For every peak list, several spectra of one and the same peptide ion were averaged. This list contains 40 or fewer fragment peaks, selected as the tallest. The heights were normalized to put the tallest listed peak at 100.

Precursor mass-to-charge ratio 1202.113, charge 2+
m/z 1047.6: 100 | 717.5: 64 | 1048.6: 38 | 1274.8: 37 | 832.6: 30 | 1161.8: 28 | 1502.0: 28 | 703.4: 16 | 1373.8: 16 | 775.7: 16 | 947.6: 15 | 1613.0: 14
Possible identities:
  MIASGDQAQEVIITNDGATILSR	tentative
Ions assigned: 703.4 -> b7, 717.5 -> y7, 832.6 -> y8, 1047.6 -> y10, 1048.6 -> y10 iso1, 1502.0 -> y14, 1613.0 -> y15-17

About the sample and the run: Organism of origin: Zea mays. Precursor fragmentation: HCD. Fragments were measured at unit resolution, so match them within 0.5 m/z.